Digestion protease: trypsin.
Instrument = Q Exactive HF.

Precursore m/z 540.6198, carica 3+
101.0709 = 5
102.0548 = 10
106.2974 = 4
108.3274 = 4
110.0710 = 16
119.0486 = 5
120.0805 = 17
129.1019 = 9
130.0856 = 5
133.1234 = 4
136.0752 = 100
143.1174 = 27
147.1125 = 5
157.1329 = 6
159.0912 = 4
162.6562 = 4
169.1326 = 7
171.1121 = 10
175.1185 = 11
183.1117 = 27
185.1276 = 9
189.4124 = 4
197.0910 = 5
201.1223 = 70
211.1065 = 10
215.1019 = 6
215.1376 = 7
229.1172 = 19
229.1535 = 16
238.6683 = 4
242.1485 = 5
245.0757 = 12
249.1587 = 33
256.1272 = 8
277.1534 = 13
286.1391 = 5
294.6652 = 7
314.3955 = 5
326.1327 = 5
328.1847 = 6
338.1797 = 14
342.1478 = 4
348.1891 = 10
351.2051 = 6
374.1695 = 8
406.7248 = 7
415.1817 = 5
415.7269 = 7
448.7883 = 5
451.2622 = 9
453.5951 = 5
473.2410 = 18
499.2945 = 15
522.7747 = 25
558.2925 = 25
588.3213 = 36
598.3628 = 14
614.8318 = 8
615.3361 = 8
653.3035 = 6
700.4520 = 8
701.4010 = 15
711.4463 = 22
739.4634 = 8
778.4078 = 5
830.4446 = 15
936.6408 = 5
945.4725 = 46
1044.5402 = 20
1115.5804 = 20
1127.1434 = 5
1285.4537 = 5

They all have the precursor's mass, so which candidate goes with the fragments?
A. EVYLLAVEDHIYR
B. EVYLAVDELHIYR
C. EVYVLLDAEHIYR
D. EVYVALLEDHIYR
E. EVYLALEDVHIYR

Option B: EVYLAVDELHIYR.

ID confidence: almost certain, 99%
Marked peaks: y1 +R 175.1185 | y2 +Y 338.1797 | y3 +I 451.2622 | y4 +H 588.3213 | y4 2+ 294.6652 | y5 +L 701.4010 | y5 2+ 351.2051 | y6 +E 830.4446 | y6 2+ 415.7269 | y7 +D 945.4725 | y7 2+ 473.2410 | y8 +V 1044.5402 | y8 2+ 522.7747 | y9 +A 1115.5804 | y9 2+ 558.2925 | y10 2+ +L 614.8318 | b2 +EV 229.1172 | y6-H2O 2+ 406.7248 | b2-H2O 211.1065 | b3-H2O 374.1695 | a1 102.0548 | a2 201.1223 | internal AV-CO 143.1174 | internal LA-CO 157.1329 | internal AV 171.1121 | internal LA 185.1276 | internal VD 215.1019 | internal DE 245.0757 | internal YL-CO 249.1587 | internal YL 277.1534 | internal AVD 286.1391 | internal YLA 348.1891 | internal AVDE 415.1817 | imm. H 110.0710 | imm. Y 136.0752 | y10 2+ 13C 615.3361